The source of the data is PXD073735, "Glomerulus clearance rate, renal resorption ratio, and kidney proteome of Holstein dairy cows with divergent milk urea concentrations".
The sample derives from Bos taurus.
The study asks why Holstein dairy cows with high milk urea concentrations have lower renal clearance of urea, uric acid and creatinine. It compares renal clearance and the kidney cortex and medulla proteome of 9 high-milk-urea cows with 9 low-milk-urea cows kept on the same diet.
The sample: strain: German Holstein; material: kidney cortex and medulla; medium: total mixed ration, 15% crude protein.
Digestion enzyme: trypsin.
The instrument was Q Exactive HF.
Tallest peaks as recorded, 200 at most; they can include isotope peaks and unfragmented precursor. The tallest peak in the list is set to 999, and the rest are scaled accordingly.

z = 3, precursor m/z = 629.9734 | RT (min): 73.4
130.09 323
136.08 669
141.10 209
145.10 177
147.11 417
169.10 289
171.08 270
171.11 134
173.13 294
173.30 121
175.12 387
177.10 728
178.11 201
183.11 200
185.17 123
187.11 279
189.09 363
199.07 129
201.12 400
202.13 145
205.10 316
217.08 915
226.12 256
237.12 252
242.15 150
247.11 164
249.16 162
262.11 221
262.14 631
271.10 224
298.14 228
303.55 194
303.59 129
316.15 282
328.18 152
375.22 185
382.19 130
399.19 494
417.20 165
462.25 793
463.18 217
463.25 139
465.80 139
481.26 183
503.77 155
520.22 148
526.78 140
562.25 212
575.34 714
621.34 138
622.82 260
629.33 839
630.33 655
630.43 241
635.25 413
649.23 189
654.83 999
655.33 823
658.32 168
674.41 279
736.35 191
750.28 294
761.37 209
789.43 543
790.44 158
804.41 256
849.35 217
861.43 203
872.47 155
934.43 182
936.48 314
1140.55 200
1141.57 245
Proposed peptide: TDVTYPAGFM(ox)DVISIDK
Assignment confidence: very high
Lower-ranked matches: none found
Modifications: oxidation on M10
Formula: C84H130N18O29S
Calculated mass: 1886.8972 Da
Precursor mass error: +0.6 ppm
Bond coverage: 13 of 16
From protein: 40S ribosomal protein S4 (RPS4Y1, A2VE06)
Protein positions: 78-94
Taxon: Bos taurus
Assigned peaks:
* 654.83 = y(12)^2+
* 217.08 = b(2)
* 655.33 = y(12)^2+ isotope
* 462.25 = y(4)
* 177.10 = int GF-CO
* 575.34 = y(5)
* 136.08 = immonium Y
* 262.14 = y(2)
* 789.43 = y(7)
* 399.19 = b(4)-H2O
* 147.11 = y(1)
* 635.25 = int PAGFM(ox)D
* 201.12 = int VT
* 189.09 = a(2)
* 130.09 = y(1)-NH3
* 205.10 = int GF
* 936.48 = y(8)
* 173.13 = int VT-CO
* 169.10 = int PA
* 316.15 = b(3)
* 674.41 = y(6)
* 622.82 = y(12)-CH4SO^2+
* 226.12 = int PAG
* 298.14 = b(3)-H2O
* 562.25 = b(5)-H2O
* 141.10 = int PA-CO
* 178.11 = int GF-CO isotope
* 1140.55 = y(10)
* 183.11 = int VT-H2O
* 736.35 = y(13)^2+
* 375.22 = y(3)
* 934.43 = b(9)-H2O
* 417.20 = b(4)
* 872.47 = y(8)-CH4SO
* 202.13 = int VT isotope
* 463.25 = y(4) isotope
* 199.07 = b(2)-H2O